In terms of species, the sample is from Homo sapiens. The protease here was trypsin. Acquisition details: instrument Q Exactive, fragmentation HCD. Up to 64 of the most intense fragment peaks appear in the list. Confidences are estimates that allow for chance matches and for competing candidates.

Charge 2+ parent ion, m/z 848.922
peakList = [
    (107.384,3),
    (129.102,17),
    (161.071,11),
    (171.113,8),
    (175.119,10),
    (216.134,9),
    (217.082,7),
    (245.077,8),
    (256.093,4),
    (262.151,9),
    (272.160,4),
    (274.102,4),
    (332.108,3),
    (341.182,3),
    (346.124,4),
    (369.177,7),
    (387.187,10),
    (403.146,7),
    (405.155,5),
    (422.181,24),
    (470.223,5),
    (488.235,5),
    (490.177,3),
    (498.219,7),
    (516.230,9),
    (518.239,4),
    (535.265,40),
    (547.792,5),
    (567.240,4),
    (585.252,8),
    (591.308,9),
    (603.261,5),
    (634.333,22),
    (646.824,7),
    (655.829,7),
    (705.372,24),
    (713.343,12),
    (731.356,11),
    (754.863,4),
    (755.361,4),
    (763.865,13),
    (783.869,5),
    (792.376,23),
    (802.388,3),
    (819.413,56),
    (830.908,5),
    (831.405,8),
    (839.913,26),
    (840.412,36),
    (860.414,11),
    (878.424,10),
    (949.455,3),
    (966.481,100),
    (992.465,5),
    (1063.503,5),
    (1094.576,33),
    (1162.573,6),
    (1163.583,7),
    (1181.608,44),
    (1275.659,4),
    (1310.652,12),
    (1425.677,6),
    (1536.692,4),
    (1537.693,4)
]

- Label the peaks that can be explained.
  175.119 → y1
262.151 → y2
422.181 → y3
535.265 → y4
634.333 → y5
705.372 → y6
819.413 → y7
966.481 → y8
1094.576 → y9
547.792 → y9^2
1181.608 → y10
591.308 → y10^2
1310.652 → y11
655.829 → y11^2
1425.677 → y12
713.343 → y12^2
763.865 → y13^2
792.376 → y14^2
171.113 → b2
272.160 → b3
387.187 → b4
516.230 → b5
603.261 → b6
731.356 → b7
878.424 → b8
992.465 → b9
1063.503 → b10
1162.573 → b11
1275.659 → b12
405.155 → y3-NH3
518.239 → y4-NH3
802.388 → y7-NH3
949.455 → y8-NH3
646.824 → y11-H2O^2
754.863 → y13-H2O^2
783.869 → y14-NH3^2
369.177 → b4-H2O
498.219 → b5-H2O
585.252 → b6-H2O
860.414 → b8-H2O
488.235 → a5
839.913 → precursor-H2O^2
840.412 → precursor-NH3^2
216.134 → int SK
217.082 → int TD
245.077 → int DE
256.093 → int GTD-H2O
274.102 → int GTD
332.108 → int DES
346.124 → int TDE
403.146 → int GTDE
755.361 → y13-H2O^2 13C
1163.583 → b11 13C

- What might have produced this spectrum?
  LGTDESKFNAVLC(cam)SR (high, 99%)

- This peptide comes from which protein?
  Annexin A11 (ANXA11, P50995), residues 372 to 386.